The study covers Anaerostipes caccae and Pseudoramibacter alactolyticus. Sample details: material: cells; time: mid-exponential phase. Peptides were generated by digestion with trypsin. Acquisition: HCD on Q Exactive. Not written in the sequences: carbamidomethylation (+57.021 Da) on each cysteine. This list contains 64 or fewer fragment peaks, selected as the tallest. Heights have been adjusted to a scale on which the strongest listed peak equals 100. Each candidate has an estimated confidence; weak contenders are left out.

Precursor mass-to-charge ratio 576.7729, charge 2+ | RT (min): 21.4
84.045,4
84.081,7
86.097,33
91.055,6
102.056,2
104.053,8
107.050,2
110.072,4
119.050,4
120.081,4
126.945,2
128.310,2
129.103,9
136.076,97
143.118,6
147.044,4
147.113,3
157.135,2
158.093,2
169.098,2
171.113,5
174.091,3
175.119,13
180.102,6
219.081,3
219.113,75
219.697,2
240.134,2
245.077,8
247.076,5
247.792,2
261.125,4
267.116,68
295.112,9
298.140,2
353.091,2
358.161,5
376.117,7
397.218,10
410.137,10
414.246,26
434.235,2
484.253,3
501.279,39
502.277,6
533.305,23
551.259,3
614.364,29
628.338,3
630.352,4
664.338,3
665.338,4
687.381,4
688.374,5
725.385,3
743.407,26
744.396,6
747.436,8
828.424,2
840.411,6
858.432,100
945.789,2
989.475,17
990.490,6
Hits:
  YMDELSPAAR 99%
Modifications: none | Error: +2.7 ppm | Matched intensity: 68% | Bond coverage: 7 of 9 | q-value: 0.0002 | Protein: Shikimate dehydrogenase (NADP(+)) (aroE, B0ME96) | Protein's organism: Anaerostipes caccae
Matched peaks: 84.045 imm E-H2O, 86.097 imm L/I, 102.056 imm E, 104.053 imm M, 136.076 imm Y, 158.093 y1-NH3, 169.098 int. PA, 175.119 y1, 219.081 int. MD-CO, 240.134 int. PAA, 245.077 int. DE, 247.076 int. MD, 267.116 a2, 295.112 b2, 358.161 int. DEL, 376.117 int. MDE, 397.218 y4-NH3, 410.137 b3, 414.246 y4, 484.253 y5-NH3, 501.279 y5, 614.364 y6, 743.407 y7, 858.432 y8, 989.475 y9